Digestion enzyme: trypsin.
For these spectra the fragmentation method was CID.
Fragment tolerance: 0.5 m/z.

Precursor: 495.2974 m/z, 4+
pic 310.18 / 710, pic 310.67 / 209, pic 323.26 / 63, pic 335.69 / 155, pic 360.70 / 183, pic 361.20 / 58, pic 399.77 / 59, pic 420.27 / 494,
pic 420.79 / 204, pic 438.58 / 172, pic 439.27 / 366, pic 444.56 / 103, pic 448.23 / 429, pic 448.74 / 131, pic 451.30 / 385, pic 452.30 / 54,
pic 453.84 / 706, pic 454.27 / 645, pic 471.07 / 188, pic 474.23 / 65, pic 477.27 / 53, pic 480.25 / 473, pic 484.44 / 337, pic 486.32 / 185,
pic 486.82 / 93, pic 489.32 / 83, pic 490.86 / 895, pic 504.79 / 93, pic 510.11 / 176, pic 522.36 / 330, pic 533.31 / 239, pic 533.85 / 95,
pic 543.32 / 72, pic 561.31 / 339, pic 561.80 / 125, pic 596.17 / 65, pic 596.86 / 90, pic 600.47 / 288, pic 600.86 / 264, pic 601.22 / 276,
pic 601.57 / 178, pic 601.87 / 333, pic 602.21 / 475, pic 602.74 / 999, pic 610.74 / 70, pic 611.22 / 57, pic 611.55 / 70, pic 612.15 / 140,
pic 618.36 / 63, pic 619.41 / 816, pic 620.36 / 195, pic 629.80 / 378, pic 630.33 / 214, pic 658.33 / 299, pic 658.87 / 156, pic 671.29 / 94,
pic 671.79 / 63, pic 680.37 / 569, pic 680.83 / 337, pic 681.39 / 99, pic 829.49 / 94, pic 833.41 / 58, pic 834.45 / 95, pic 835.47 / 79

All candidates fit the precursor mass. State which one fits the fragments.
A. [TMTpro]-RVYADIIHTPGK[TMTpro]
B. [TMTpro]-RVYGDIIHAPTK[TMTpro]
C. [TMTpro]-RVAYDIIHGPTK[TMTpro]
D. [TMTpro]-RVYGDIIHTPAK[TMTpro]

Candidate D.

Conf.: 0.99
Identified fragments:
p-H2O++++: 490.86
y3: 619.41
b9+++: 454.27
b9++: 680.37
y1: 451.30
b8++: 629.80
b7++: 561.31
y2: 522.36
y3 13C: 620.36
b6++: 504.79
b2-NH3: 543.32
y1 13C: 452.30